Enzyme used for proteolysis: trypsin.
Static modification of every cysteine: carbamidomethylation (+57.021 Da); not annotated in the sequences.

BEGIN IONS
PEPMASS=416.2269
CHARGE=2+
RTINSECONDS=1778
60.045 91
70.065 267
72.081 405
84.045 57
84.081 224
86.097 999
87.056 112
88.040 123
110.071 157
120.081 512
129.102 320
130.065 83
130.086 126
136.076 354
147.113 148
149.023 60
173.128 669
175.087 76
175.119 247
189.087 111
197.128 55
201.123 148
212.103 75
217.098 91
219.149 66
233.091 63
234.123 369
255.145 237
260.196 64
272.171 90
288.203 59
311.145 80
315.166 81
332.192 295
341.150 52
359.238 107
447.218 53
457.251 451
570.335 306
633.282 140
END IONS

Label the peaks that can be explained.
y1 +R 175.119
y2 +P 272.171
y4 +GQ 457.251
y5 +I 570.335
y2-17 255.145
a1 87.056
a2 234.123
P immonium 70.065
Q-17 immonium 84.045
L/I immonium 86.097
F immonium 120.081

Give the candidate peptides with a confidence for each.
NFIGQPR
Est. probability: 98%
Alternative assignments: none found

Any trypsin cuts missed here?
Missed sites: 0.

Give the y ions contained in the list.
y1, y2, y4 and y5.